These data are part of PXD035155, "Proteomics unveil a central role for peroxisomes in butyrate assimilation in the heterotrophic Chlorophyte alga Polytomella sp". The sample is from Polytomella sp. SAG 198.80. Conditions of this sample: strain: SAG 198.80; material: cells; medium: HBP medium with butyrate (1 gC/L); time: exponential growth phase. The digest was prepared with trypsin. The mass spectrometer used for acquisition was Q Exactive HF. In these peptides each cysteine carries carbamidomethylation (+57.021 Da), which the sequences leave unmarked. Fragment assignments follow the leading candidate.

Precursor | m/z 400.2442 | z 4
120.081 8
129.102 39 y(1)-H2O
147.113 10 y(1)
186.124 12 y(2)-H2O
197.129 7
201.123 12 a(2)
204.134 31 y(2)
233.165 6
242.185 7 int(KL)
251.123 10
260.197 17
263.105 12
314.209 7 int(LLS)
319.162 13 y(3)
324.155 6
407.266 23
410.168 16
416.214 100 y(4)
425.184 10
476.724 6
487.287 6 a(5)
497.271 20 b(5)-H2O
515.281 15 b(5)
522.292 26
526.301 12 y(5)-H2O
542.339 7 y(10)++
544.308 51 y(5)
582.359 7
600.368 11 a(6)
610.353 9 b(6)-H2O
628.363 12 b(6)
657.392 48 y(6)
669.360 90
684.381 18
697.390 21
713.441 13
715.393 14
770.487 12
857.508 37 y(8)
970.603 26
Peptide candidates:
1) IDTGKLLSLLKPDGK [0.99]
Mods: none; Formula: C72H128N18O22; Matched intensity: 57%; From protein: Enoyl reductase (ER) domain-containing protein (PPAR00522_LOCUS15430, A0A7S0VAU5); Residues: 324-338; Observed mass: 1596.948 Da